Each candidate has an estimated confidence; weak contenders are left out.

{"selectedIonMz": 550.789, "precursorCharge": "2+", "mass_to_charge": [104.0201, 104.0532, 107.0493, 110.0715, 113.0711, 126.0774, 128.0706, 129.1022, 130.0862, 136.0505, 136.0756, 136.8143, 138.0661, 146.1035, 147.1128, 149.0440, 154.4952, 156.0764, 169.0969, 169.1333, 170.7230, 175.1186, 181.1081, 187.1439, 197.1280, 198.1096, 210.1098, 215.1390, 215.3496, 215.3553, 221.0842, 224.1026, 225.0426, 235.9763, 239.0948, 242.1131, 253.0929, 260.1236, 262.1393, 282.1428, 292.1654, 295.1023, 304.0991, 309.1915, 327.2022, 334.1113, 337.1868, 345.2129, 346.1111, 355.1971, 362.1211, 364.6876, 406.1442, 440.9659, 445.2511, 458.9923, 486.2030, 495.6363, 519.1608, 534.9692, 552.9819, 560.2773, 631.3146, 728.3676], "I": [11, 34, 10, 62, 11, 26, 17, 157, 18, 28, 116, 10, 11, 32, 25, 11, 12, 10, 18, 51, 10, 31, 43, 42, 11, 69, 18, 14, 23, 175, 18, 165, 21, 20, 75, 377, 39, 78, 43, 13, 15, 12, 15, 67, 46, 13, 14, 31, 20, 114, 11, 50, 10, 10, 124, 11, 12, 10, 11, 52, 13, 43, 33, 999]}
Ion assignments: y7 = 728.3676, b3-18 = 242.1131, y4 = 445.2511, b4-18 = 355.1971, b3 = 260.1236, y7^2+ = 364.6876, y5 = 560.2773, internal TI-28 = 187.1439, y6 = 631.3146, y1 = 175.1186, internal PA = 169.0969, internal TI = 215.1390, internal TI-18 = 197.1280
Hits:
#1 ASTIPADAQAR | very strong
Elemental formula: C45H77N15O17
Monoisotopic mass: 1099.5622 Da
Intensity explained: 52%
Species: Synechocystis sp.
Measured neutral mass: 1099.563 Da
Order not fixed by the main ion series: A1-T3, A8-A10

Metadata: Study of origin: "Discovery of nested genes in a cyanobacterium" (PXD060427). Organism of origin: Synechocystis sp. PCC 6803. Conditions of this sample: strain: PCC 6803 wild type; material: cells; genotype: wild type carrying rhamnose-inducible FLAG-tagged protein plasmid; medium: CD medium, high-density cultivation; time: 24 h after rhamnose induction; extract: anti-FLAG co-immunoprecipitation eluate. The peptides result from digestion with trypsin. Instrument of acquisition: Q Exactive HF. Fragments with a clear isotope pattern were recalculated as singly charged ions.